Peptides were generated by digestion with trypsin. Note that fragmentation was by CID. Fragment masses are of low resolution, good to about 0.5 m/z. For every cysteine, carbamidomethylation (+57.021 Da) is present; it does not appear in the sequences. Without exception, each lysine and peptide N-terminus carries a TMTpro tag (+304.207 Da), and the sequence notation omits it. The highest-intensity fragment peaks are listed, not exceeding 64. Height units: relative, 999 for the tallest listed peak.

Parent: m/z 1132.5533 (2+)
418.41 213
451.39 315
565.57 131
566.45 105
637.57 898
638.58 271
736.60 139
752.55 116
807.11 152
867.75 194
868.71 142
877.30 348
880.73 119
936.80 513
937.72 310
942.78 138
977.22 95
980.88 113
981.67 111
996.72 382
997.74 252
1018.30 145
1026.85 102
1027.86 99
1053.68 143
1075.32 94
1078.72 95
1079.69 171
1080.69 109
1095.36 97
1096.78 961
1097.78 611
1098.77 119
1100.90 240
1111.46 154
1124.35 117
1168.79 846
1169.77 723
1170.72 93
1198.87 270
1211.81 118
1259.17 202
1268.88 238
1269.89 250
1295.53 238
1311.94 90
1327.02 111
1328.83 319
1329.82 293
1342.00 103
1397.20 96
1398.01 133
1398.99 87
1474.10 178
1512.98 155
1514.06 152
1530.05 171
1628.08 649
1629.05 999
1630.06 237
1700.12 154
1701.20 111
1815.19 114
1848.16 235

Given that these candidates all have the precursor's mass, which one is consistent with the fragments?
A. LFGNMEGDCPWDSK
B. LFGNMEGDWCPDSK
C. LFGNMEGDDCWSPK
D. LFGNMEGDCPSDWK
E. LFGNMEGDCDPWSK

D - LFGNMEGDCPSDWK. How many b and y ions does each candidate match? 15 for A, 13 for B, 15 for C, 19 for D and 15 for E.

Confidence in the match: 0.99
Matched peaks: 451.39: y(1)+ | 637.57: y(2)+ | 752.55: y(3)+ | 936.80: y(5)+ | 1096.78: y(6)+ | 1211.81: y(7)+ | 1268.88: y(8)+ | 1398.01: y(9)+ | 1700.12: y(12)+ | 418.41: b(1)+ | 565.57: b(2)+ | 736.60: b(4)+ | 867.75: b(5)+ | 996.72: b(6)+ | 1053.68: b(7)+ | 1168.79: b(8)+ | 1328.83: b(9)+ | 1512.98: b(11)+ | 1628.08: b(12)+ | 1078.72: y(6)-H2O+ | 1079.69: y(6)-NH3+ | 638.58: y(2)+ isotope | 937.72: y(5)+ isotope | 997.74: b(6)+ isotope | 1080.69: y(6)-NH3+ isotope | 1097.78: y(6)+ isotope | 1169.77: b(8)+ isotope | 1329.82: b(9)+ isotope | 1398.99: y(9)+ isotope | 1514.06: b(11)+ isotope | 1701.20: y(12)+ isotope